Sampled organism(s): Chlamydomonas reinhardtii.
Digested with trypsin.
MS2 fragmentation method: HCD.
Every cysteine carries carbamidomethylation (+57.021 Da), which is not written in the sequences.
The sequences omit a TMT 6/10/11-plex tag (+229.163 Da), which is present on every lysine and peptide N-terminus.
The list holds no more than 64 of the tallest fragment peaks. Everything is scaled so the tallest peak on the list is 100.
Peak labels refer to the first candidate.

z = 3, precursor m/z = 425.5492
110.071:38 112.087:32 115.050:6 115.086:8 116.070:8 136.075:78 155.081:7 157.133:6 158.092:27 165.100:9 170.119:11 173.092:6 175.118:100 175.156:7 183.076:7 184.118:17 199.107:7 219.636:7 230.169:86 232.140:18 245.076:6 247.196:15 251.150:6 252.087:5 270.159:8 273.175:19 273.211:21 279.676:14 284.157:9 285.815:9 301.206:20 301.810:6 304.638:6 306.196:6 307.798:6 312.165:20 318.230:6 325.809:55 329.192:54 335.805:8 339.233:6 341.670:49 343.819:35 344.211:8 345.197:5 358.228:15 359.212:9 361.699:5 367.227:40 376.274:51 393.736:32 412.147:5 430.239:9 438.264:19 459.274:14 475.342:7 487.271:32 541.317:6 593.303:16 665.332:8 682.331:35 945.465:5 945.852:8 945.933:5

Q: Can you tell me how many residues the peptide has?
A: It has 9 residues.

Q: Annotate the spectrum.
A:
- 175.118: y1
- 230.169: cleaved tag
- 136.075: imm. Y
- 329.192: y3
- 341.670: b4 2+
- 367.227: b1
- 110.071: imm. H
- 682.331: b4
- 112.087: imm. R-NH3
- 158.092: y1-NH3
- 312.165: y3-NH3
- 438.264: b2
- 232.140: y2
- 184.118: b1 2+
- 593.303: y5
- 165.100: y3 2+
- 430.239: y4
- 284.157: b3 2+
- 219.636: b2 2+
- 155.081: internal PG
- 199.107: internal TP
- 339.233: a1
- 245.076: internal ED

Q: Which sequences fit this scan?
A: HAEDYTPGR
Estimated probability: 99%
Alternative assignments: nothing close

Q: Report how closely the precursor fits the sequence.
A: Since the calculated m/z is 425.5491, the error works out to +0.3 ppm.

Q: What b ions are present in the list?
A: b1, b2, b3 and b4.